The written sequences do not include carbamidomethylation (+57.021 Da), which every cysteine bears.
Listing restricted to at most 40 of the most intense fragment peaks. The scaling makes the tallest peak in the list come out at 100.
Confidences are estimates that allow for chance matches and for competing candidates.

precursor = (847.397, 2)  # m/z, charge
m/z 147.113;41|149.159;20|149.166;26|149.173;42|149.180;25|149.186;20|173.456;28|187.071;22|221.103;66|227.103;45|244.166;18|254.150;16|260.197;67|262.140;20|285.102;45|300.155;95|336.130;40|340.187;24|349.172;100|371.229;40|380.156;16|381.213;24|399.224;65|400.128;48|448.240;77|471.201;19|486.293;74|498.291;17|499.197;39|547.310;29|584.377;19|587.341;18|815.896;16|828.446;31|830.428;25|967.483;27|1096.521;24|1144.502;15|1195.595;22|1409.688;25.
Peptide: M[Oxidation]HDVVEHNETPELK - 99%
Calculated mass: 1692.7777 Da | Intensity explained: 46% | Bond coverage: 10 of 13 | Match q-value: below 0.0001 | Source protein: Large ribosomal subunit protein uL30 (rpmD, Q8RIH4) | Species: Fusobacterium nucleatum | Observed mass: 1692.779 Da
Peak assignments: 147.113: y1+; 221.103: b2-CH4SO+; 260.197: y2+; 285.102: b2+; 336.130: b3-CH4SO+; 340.187: int. PEL; 371.229: y3-H2O+; 400.128: b3+; 471.201: a4+; 486.293: y4+; 499.197: b4+; 587.341: y5+; 830.428: y7+; 967.483: y8+; 1096.521: y9+; 1144.502: b10-CH4SO+; 1195.595: y10+; 1409.688: y12+

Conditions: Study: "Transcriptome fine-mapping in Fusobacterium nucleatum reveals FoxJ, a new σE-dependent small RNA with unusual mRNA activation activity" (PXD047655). The sample material stems from Fusobacterium nucleatum subsp. nucleatum ATCC 23726. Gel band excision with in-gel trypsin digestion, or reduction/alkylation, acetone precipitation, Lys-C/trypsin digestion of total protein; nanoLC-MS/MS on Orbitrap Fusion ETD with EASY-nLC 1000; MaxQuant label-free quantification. The protease here was trypsin. Precursors were fragmented using HCD; instrument: Orbitrap Fusion.